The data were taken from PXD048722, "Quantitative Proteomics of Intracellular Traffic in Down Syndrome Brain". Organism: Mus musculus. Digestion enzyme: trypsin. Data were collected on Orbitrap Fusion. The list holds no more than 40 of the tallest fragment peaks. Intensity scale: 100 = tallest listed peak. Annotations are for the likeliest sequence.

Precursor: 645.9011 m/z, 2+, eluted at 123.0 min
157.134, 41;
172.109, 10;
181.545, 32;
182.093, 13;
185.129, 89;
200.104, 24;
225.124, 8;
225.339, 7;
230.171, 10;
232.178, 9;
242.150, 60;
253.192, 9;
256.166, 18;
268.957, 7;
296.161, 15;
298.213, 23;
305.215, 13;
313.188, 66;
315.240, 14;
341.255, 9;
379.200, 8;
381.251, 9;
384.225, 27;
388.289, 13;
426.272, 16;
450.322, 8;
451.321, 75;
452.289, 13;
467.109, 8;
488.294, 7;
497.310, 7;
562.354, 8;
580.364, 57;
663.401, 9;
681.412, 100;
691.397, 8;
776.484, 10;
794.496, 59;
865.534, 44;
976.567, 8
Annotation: {"157.134": "a2", "172.109": "internal QA-28", "185.129": "b2", "200.104": "internal QA", "242.150": "internal LQ", "298.213": "b3", "305.215": "tag ion", "313.188": "internal ALQ", "384.225": "internal ALQA", "426.272": "b4", "451.321": "y1", "488.294": "y6-18(2+)", "497.310": "b5", "562.354": "y2-18", "580.364": "y2", "663.401": "y3-18", "681.412": "y3", "776.484": "y4-18", "794.496": "y4", "865.534": "y5", "976.567": "y6-17"}
Shortlist: {"LALQALTEK[TMTpro]": 0.99}
Modified residues: a TMTpro tag on K9
Elemental formula: C52[13C]7H104N12[15N]2O17
Theoretical neutral mass: 1289.7879 Da
Backbone bonds with an ion: 7 of 8
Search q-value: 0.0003
Species: Mus musculus
Neutral mass: 1289.788 Da
Order taken from the database: L1-A2